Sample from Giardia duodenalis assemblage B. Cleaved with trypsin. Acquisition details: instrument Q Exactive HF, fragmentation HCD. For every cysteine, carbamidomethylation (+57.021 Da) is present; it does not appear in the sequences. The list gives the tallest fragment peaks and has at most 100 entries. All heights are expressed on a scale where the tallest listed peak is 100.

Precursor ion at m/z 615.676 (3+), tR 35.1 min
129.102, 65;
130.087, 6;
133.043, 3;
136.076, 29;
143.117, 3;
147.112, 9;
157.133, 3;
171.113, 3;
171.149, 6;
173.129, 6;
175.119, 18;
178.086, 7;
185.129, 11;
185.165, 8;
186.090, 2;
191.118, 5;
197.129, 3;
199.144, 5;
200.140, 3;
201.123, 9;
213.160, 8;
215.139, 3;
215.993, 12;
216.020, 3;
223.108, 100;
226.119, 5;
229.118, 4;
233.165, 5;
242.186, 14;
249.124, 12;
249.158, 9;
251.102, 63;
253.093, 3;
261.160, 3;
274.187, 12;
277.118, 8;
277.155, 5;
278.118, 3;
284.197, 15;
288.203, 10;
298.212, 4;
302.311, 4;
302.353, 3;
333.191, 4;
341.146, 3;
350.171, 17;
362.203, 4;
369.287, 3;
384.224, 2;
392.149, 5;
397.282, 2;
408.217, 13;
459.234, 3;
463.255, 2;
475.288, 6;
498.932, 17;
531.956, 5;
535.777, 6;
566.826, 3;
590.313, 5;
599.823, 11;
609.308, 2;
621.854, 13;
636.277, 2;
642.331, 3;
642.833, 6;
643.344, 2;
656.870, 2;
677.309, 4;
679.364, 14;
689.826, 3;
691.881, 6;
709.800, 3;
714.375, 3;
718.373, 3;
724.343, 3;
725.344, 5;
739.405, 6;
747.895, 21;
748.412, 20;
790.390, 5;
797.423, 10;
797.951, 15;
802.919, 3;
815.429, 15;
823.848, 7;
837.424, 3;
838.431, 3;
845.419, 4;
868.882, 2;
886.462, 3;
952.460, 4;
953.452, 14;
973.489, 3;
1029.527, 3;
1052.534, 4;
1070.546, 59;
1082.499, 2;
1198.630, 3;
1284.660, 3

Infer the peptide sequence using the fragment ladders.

The precursor at m/z 615.676 with charge 3+ has a neutral mass of 1844.006 Da.

y series (read from the C-terminus; start 19.018, water plus a proton):
y1 147.112: +128.094 = K
y3 362.203: +215.091 = a gap that could be N + T, or Q + S
y4 475.288: +113.085 = L/I
y5 590.313: +115.025 = D
y6 718.373: +128.060 = Q
y7 815.429: +97.056 = P
y8 886.462: +71.033 = A
y9 973.489: +87.027 = S
y10 1070.546: +97.057 = P
y11 1198.630: +128.084 = K
Gap between the last y ion and the whole peptide (MH+): 646.38 = an unresolved gap

Beginning at a proton (1.007), read the b ions from the N-terminus:
b2 251.102: +250.095 = a gap that could be S + Y
b3 350.171: +99.069 = V
b4 463.255: +113.084 = L/I

Between the cleavages of b 463.255 and y 1198.630, by the precursor mass: 184.14 = a gap that could be A + L/I

So far the sequence reads (250.095 Da)VL(184.14 Da)KPSAPQDL(215.091 Da)K, with masses in place of the unread parts. Mass does not tell L from I, so L stands for either.

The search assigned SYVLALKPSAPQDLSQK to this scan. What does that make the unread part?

The gap of 250.095 is SY, calculated 250.095.
The gap of 184.14 is AL, calculated 184.121.
The gap of 215.091 is SQ, calculated 215.091.
The whole peptide comes to 1844.004 Da, against 1844.006 measured.

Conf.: 0.99
Ion assignments: 147.11 (y1+); 362.20 (y3+); 475.29 (y4+); 590.31 (y5+); 718.37 (y6+); 815.43 (y7+); 408.22 (y7++); 886.46 (y8+); 973.49 (y9+); 1070.55 (y10+); 535.78 (y10++); 1198.63 (y11+); 599.82 (y11++); 691.88 (y13++); 797.95 (y15++); 251.10 (b2+); 350.17 (b3+); 463.26 (b4+); 129.10 (y1-H2O+); 130.09 (y1-NH3+); 797.42 (y7-H2O+); 1052.53 (y10-H2O+); 223.11 (a2+); 157.13 (int. LA-CO); 173.13 (int. LS-CO); 185.13 (int. LA); 185.17 (int. VL-CO); 201.12 (int. LS); 213.16 (int. VL); 226.12 (int. PQ); 229.12 (int. DL); 242.19 (int. LK); 284.20 (int. VLA); 298.21 (int. LAL); 341.15 (int. PQD); 384.22 (int. KPSA); 397.28 (int. VLAL); 136.08 (immonium Y)